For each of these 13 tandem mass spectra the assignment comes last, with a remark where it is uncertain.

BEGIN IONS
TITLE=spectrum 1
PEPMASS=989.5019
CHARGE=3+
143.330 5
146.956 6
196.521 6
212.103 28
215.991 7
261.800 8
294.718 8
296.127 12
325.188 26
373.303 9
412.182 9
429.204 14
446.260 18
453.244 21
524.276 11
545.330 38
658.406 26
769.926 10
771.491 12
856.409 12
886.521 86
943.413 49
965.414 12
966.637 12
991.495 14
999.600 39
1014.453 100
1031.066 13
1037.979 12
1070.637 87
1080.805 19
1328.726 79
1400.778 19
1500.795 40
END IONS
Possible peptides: {"SAGNVGDEGGVAPNIQTAEEALDLIVDAIK": "probable"}
Fragment annotation:
m/z 212.10: internal-PN
m/z 412.18: b5-NH3+
m/z 429.20: b5+
m/z 446.26: y4+
m/z 453.24: internal-PNIQ
m/z 545.33: y5+
m/z 658.41: y6+
m/z 771.49: y7+
m/z 886.52: y8+
m/z 943.41: b11+
m/z 999.60: y9+
m/z 1014.45: b12+
m/z 1070.64: y10+
m/z 1328.73: y12+
m/z 1500.80: y14+

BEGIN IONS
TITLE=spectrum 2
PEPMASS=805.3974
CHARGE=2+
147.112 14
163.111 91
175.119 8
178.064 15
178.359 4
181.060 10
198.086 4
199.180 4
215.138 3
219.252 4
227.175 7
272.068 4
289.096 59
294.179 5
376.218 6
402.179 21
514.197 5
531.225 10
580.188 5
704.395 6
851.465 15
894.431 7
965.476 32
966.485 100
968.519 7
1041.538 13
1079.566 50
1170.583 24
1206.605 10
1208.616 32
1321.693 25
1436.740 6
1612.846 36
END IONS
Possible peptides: {"C(+57.02)QLEIN(+0.98)FNTLQTK": "secure"}
Fragment annotation:
m/z 147.11: y1+
m/z 215.14: internal-TL
m/z 272.07: b2-NH3+
m/z 289.10: b2+
m/z 376.22: y3+
m/z 402.18: b3+
m/z 514.20: b4-NH3+
m/z 531.23: b4+
m/z 704.40: y6+
m/z 851.47: y7+
m/z 966.49: y8+
m/z 1079.57: y9+
m/z 1208.62: y10+
m/z 1321.69: y11+

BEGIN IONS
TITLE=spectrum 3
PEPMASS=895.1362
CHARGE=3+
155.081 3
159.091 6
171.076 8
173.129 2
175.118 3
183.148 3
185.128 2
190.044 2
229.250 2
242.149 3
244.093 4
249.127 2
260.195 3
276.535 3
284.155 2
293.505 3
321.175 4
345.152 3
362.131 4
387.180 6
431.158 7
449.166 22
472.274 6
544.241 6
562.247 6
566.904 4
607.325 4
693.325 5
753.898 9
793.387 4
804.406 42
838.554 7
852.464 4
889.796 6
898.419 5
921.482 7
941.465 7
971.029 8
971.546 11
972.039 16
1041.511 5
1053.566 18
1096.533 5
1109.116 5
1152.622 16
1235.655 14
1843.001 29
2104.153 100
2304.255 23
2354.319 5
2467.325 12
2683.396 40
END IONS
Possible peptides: {"ESYSIYIYKVLK(+27.99)QVHPDTGISSK": "outside chance", "ESYSIYIYK(+27.99)VLKQVHPDTGISSK": "outside chance"}
Too few site-determining ions to place the modification firmly.
Fragment annotation, assuming the first:
m/z 321.18: y3+
m/z 362.13: b3-H2O+
m/z 449.17: b4-H2O+
m/z 562.25: b5-H2O+
m/z 804.41: y8+
m/z 941.47: y9+
m/z 971.03: y17++
m/z 1109.12: y19++
m/z 1152.62: y20++
m/z 2104.15: y18+
m/z 2304.26: y20+
m/z 2467.33: y21+
m/z 2683.40: precursor+

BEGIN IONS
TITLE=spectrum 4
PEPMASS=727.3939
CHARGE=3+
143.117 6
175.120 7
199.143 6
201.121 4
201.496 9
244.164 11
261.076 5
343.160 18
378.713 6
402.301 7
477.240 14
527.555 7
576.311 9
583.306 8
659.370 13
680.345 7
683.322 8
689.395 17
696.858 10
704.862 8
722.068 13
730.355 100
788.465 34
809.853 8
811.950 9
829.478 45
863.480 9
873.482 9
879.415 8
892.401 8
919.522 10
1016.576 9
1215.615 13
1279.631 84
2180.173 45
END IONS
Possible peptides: {"DAK(+27.99)LDKSQIHDIVLVGGSTR": "outside chance", "(+27.99)-DAKLDKSQIHDIVLVGGSTR": "outside chance"}
Too few site-determining ions to place the modification firmly.
Fragment annotation, assuming the first:
m/z 175.12: y1+
m/z 343.16: b3+
m/z 477.24: y5+
m/z 576.31: y6+
m/z 689.40: y7+
m/z 696.86: b12++
m/z 788.47: y8+
m/z 919.52: y17++
m/z 1016.58: y10+
m/z 1279.63: b11+
m/z 2180.17: precursor+

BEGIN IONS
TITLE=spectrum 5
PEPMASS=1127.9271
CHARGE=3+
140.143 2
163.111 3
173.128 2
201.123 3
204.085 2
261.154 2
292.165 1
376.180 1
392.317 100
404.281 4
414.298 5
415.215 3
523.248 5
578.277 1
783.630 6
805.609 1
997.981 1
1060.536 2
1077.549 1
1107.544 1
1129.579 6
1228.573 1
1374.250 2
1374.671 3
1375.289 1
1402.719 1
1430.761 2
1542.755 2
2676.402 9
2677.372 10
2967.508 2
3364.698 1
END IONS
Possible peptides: {"SIVDYKPNLDLLEQQH(+57.02)QLIQEALIFDNK": "outside chance"}
Fragment annotation:
m/z 173.13: a2+
m/z 201.12: b2+
m/z 261.15: y2+
m/z 376.18: y3+
m/z 415.22: b4+
m/z 523.25: y4+
m/z 578.28: b5+
m/z 1060.54: y9-NH3+
m/z 1077.55: y9+
m/z 2676.40: y22+
m/z 2967.51: y24+

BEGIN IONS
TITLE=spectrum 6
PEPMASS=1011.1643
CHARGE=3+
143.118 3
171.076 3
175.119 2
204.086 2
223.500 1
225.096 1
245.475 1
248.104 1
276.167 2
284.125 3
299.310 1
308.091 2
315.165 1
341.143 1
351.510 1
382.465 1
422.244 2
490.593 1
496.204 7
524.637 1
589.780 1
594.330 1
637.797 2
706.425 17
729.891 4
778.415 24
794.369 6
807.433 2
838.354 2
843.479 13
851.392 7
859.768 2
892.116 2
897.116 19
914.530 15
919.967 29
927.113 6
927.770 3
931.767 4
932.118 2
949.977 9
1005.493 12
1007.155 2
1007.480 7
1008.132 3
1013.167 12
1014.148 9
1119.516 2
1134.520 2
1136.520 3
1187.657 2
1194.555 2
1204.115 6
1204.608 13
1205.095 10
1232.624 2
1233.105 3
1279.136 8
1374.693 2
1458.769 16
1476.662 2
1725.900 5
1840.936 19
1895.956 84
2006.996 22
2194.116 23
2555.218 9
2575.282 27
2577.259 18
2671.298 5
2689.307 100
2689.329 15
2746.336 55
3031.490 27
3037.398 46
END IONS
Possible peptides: no confident match

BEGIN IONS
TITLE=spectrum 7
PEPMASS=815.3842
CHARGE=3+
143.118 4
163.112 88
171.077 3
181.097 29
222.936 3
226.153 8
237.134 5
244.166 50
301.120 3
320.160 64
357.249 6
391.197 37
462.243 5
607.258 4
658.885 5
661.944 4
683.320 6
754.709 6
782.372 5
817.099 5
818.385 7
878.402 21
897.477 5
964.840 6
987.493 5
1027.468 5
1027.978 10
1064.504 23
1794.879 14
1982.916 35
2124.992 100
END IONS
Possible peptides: {"YK(+27.99)AAFTEC(+57.02)C(+57.02)QAADKAAC(+57.02)LLPK": "outside chance", "(+27.99)-YKAAFTEC(+57.02)C(+57.02)QAADKAAC(+57.02)LLPK": "outside chance"}
Too few site-determining ions to place the modification firmly.
Fragment annotation, assuming the first:
m/z 226.15: y2-H2O+
m/z 244.17: y2+
m/z 320.16: b2+
m/z 357.25: y3+
m/z 391.20: b3+
m/z 1982.92: y17+
m/z 2124.99: y19+

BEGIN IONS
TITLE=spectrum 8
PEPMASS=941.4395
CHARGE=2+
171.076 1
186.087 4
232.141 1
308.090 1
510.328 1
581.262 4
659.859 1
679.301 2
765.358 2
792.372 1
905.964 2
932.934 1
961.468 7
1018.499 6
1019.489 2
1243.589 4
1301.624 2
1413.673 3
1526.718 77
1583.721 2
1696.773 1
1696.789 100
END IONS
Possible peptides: {"GQP(+15.99)GP(+15.99)P(+15.99)GPQGPP(+15.99)GIGYEGR": "favoured"}
Fragment annotation:
m/z 171.08: internal-P(+15.99)G
m/z 186.09: b2+
m/z 232.14: y2+
m/z 581.26: y5+
m/z 792.37: y16++
m/z 932.93: precursor-NH3++
m/z 961.47: y9+
m/z 1018.50: y10+
m/z 1243.59: y12+
m/z 1301.62: b14+
m/z 1413.67: y14+
m/z 1526.72: y15+
m/z 1583.72: y16+
m/z 1696.79: y17+

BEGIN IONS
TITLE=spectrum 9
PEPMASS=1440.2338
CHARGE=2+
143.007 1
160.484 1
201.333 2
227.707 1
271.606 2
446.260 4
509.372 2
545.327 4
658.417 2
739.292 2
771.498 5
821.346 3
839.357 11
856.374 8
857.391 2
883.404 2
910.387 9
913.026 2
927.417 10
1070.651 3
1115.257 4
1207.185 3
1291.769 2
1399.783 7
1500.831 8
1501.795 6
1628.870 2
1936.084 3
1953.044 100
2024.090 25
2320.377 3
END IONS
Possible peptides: {"AGNVGDEGGVAPNIQTAEEALDLIVDAIK": "probable"}
Fragment annotation:
m/z 446.26: y4+
m/z 545.33: y5+
m/z 658.42: y6+
m/z 739.29: b9-H2O+
m/z 771.50: y7+
m/z 839.36: b10-NH3+
m/z 856.37: b10+
m/z 910.39: b11-NH3+
m/z 927.42: b11+
m/z 1070.65: y10+
m/z 1399.78: y13+
m/z 1500.83: y14+
m/z 1628.87: y15+
m/z 1953.04: y18+
m/z 2024.09: y19+

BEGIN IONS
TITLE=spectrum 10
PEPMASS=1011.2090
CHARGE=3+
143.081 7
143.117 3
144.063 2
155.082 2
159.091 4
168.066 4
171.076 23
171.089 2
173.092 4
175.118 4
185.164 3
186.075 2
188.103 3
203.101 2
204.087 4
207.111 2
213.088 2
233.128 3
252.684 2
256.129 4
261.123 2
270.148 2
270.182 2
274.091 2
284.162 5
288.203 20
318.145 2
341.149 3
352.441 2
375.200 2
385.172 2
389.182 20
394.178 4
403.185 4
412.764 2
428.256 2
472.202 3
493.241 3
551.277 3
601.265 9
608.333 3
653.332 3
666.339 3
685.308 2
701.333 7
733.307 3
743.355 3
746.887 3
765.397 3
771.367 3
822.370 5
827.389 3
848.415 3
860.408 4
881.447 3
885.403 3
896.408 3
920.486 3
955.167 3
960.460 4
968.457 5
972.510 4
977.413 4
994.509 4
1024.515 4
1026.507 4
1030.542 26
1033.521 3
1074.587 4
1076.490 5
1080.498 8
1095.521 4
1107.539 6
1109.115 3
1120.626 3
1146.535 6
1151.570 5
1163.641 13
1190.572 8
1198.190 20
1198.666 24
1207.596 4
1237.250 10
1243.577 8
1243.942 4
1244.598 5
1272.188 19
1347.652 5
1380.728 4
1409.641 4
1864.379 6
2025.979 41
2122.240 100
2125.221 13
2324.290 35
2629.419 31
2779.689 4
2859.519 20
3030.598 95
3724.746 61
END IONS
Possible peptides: {"TATESFASDPILYR(+14.02)PVAVALDTKGPEIR": "outside chance"}
Fragment annotation:
m/z 155.08: b2-H2O+
m/z 173.09: b2+
m/z 175.12: y1+
m/z 256.13: b3-H2O+
m/z 270.18: internal-VAV
m/z 288.20: y2+
m/z 385.17: b4-H2O+
m/z 403.19: b4+
m/z 472.20: b5-H2O+
m/z 1198.19: y22++
m/z 1198.67: y11+
m/z 2122.24: y19+
m/z 2324.29: y21+
m/z 2629.42: y24+
m/z 2859.52: y26+

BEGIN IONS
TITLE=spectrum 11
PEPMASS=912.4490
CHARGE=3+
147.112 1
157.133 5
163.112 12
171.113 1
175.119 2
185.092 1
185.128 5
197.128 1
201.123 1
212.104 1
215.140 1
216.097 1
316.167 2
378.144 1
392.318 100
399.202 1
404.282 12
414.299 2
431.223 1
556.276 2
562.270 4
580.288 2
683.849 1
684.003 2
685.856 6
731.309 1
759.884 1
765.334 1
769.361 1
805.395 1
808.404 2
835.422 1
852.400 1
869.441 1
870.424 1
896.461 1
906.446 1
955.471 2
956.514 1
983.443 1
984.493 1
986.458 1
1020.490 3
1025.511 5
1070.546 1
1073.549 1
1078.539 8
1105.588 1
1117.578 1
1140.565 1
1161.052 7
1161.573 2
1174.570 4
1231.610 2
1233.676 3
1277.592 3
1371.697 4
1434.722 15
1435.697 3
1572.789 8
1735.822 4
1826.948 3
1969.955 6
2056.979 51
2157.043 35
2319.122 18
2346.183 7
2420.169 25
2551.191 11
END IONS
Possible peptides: {"AIMTYVSSFYHAFSGAQK(+14.02)AETAANR": "outside chance", "AIMTYVSSFYHAFSGAQKAE(+14.02)TAANR": "outside chance"}
Too few site-determining ions to place the modification firmly.
Fragment annotation, assuming the first:
m/z 157.13: a2+
m/z 175.12: y1+
m/z 185.13: b2+
m/z 216.10: internal-SGA
m/z 316.17: b3+
m/z 399.20: b4-H2O+
m/z 562.27: b5-H2O+
m/z 580.29: b5+
m/z 906.45: precursor-H2O+++
m/z 1020.49: y19-NH3++
m/z 1073.55: y10+
m/z 1078.54: y20++
m/z 1572.79: y15+
m/z 1735.82: y16+
m/z 1969.96: y18+
m/z 2056.98: y19+
m/z 2319.12: y21+
m/z 2420.17: y22+
m/z 2551.19: y23+

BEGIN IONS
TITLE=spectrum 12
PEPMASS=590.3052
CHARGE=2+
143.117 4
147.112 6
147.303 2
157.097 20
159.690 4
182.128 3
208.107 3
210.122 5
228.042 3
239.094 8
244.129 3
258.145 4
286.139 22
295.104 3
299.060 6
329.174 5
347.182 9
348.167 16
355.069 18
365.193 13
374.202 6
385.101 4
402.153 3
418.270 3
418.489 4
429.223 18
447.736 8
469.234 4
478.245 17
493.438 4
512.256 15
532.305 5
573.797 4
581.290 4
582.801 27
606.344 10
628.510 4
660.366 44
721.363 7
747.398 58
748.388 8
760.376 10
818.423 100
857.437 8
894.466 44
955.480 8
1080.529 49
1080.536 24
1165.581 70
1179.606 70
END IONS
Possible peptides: {"VGEFSGANK(+14.02)EK": "probable"}
Fragment annotation:
m/z 147.11: y1+
m/z 157.10: b2+
m/z 258.15: a3+
m/z 286.14: b3+
m/z 365.19: y7-H2O++
m/z 374.20: y7++
m/z 447.74: y8++
m/z 512.26: y9++
m/z 532.31: y4+
m/z 660.37: y6+
m/z 747.40: y7+
m/z 894.47: y8+
m/z 1080.53: y10+
m/z 1179.61: precursor+

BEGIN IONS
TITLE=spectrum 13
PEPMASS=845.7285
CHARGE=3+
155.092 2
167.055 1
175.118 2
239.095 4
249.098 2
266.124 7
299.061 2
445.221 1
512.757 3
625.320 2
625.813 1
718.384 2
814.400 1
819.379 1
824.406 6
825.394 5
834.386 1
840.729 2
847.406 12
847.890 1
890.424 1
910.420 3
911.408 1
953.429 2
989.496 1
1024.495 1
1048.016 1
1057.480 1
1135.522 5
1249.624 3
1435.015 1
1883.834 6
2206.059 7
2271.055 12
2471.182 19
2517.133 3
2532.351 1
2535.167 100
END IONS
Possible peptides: {"HQGVMVGMGQK(+27.99)DSYVGDEAQSKR": "outside chance", "HQGVMVGMGQKDS(+27.99)YVGDEAQSKR": "outside chance"}
Too few site-determining ions to place the modification firmly.
Fragment annotation, assuming the first:
m/z 175.12: y1+
m/z 249.10: b2-NH3+
m/z 266.12: b2+
m/z 718.38: y6+
m/z 890.42: y8+
m/z 989.50: y9+
m/z 1057.48: y19++
m/z 1135.52: y21++
m/z 1883.83: y17+
m/z 2535.17: precursor+

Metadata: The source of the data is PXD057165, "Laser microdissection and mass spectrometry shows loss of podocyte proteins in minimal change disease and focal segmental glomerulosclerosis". In terms of species, the sample is from Homo sapiens. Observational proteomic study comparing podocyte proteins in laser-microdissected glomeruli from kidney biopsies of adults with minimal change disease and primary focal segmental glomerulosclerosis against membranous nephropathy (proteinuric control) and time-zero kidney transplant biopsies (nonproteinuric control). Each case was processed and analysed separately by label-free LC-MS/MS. For digestion, trypsin was used. Instrument used: Q Exactive.